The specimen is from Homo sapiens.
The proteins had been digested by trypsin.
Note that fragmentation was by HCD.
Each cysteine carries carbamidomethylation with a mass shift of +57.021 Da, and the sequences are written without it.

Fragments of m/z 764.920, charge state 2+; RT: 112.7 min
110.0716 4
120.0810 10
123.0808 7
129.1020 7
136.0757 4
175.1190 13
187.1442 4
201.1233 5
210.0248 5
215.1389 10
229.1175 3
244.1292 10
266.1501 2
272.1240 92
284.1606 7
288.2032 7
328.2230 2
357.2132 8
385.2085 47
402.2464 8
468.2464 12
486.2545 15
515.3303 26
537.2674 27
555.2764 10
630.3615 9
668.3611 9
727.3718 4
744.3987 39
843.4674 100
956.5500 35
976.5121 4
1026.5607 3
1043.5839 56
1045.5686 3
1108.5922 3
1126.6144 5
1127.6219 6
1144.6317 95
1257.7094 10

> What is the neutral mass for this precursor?
Applying (m/z − 1.00728) × 2 yields 1527.825 Da.

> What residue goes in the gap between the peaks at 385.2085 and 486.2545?
Gap of 101.0460 observed, consistent with residue mass 101.0477 for threonine (T).

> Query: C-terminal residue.
R (arginine).

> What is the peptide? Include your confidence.
(+43.01)-DIITSIVNDLNIR
ID confidence: firm, 99%
Other candidates: none

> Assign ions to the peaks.
175.12 y(1), 288.20 y(2), 402.25 y(3), 515.33 y(4), 630.36 y(5), 744.40 y(6), 843.47 y(7), 956.55 y(8), 1043.58 y(9), 1144.63 y(10), 1257.71 y(11), 272.12 b(2), 385.21 b(3), 486.25 b(4), 727.37 y(6)-17, 1026.56 y(9)-17, 1126.61 y(10)-18, 468.25 b(4)-18, 555.28 b(5)-18, 668.36 b(6)-18, 244.13 a(2), 357.21 a(3), 187.14 int(IT-28), 201.12 int(SI), 215.14 int(IT), 229.12 int(DL), 328.22 int(IIT), 1127.62 y(10)-18 13C

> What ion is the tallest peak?
At m/z 843.4674 the ion is y(7), which denotes the last 7 residues (VNDLNIR), charge 1+.

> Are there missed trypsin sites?
No.